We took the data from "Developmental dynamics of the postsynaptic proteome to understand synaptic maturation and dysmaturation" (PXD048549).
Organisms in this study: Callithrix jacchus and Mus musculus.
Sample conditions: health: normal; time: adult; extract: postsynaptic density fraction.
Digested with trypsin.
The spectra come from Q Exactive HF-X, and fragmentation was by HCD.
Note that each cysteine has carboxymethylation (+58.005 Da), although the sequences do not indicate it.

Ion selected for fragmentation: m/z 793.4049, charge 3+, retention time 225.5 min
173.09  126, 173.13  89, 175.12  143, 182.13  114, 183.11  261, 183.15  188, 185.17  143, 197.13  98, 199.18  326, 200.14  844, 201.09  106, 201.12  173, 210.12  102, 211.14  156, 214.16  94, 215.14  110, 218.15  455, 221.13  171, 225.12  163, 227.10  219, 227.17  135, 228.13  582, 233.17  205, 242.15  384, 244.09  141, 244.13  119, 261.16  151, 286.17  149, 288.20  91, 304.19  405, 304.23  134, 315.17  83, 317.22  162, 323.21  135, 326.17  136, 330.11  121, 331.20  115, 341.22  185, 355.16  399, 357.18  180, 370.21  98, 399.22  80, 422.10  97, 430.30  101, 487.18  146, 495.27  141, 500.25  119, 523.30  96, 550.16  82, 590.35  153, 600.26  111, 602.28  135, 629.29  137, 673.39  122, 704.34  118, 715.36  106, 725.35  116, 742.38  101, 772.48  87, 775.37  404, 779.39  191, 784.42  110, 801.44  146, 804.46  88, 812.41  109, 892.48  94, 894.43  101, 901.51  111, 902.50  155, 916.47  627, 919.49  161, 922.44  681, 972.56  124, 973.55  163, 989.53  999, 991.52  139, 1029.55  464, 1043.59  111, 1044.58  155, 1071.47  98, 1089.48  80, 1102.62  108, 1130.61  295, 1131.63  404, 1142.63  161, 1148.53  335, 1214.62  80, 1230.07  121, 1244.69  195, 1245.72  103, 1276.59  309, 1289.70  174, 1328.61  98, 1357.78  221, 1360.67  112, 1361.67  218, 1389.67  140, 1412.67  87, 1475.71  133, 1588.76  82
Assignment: NLSNAEICSVFLLDQNELVAK
Posterior probability: 99%
PTMs: only the fixed ones
Calculated mass: 2377.1835 Da
Intensity explained: 28%
Bond coverage: 14 of 20
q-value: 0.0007
Stretches of unproven order: N1-L2, N4-A5, C8-V10, N16-E17, A20-K21
Explained peaks: 200.14 [a2] | 201.12 [y2-NH3] | 210.12 [b2-H2O] | 218.15 [y2] | 228.13 [b2] | 315.17 [b3] | 317.22 [y3] | 357.18 [internal LDQ] | 430.30 [y4] | 487.18 [internal DQNE] | 500.25 [b5] | 629.29 [b6] | 673.39 [y6] | 725.35 [b7-NH3] | 742.38 [b7] | 784.42 [y7-NH3] | 801.44 [y7] | 916.47 [y8] | 1029.55 [y9] | 1071.47 [b10-H2O] | 1089.48 [b10] | 1142.63 [y10] | 1289.70 [y11]